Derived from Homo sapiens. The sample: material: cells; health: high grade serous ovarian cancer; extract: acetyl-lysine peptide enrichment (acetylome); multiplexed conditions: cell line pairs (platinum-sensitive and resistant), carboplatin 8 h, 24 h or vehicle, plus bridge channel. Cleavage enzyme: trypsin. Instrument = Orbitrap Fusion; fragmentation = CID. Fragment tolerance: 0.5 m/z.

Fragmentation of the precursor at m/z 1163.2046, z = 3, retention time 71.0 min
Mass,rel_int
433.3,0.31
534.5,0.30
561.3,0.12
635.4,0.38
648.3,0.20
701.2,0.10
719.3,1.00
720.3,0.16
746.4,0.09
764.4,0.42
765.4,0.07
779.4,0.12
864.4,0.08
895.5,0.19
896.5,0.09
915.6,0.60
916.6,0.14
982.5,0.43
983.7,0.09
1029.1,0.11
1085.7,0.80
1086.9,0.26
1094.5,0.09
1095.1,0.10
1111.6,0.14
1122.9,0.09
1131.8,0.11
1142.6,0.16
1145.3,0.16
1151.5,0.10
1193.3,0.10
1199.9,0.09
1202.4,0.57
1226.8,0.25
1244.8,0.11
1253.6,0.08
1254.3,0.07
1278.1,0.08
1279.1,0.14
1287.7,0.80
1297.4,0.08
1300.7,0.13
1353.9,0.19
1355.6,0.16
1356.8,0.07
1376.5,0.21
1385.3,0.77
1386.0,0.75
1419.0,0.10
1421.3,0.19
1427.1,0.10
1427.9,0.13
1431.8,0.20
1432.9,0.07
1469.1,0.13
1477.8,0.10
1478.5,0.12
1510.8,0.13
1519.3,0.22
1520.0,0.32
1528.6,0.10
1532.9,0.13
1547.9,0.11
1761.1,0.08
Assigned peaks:
* 433.3 = y2
* 635.4 = y4
* 764.4 = y5
* 895.5 = y6
* 982.5 = y7
* 1111.6 = y8
* 1355.6 = y10
* 864.4 = y13++
* 1029.1 = y16++
* 1145.3 = y18++
* 1202.4 = y20++
* 1385.3 = y23++
* 561.3 = b3
* 648.3 = b4
* 719.3 = b5
* 915.6 = b7
* 1142.6 = b9
* 1300.7 = b11
* 1431.8 = b12
* 1532.9 = b13
* 1761.1 = b15
* 1131.8 = b19++
* 1253.6 = b21++
* 1297.4 = b22++
* 1427.1 = b24++
* 1477.8 = b25++
* 746.4 = y5-H2O
* 1193.3 = y20-H2O++
* 1278.1 = y21-H2O++
* 1244.8 = b21-H2O++
* 1519.3 = b26-H2O++
* 1547.9 = b27-H2O++
* 534.5 = y3 or b8-H2O++
* 1085.7 = b8 or y17-H2O++
* 1094.5 = y17++ or y8-NH3
* 1528.6 = y26++ or b26++
* 720.3 = b5 isotope
* 765.4 = y5 isotope
* 896.5 = y6 isotope
* 916.6 = b7 isotope
* 1356.8 = y10 isotope
* 1432.9 = b12 isotope
Call: [TMT6plex]-DSESAPVK[Acetyl]GGTMTDLDEQEDESMETTGK[TMT6plex]
How sure: 0.99
Molecular formula: C136[13C]8H233N33[15N]2O60S2; Matched intensity: 68%; Cleavages seen: 20 of 27; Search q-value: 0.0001; Protein: SWI/SNF complex subunit SMARCC2 (SMARCC2, Q8TAQ2); Taxon: Homo sapiens; Order not shown by the fragments: D1-E3, P6-V7, D14-L15, D16-Q18, G27-K28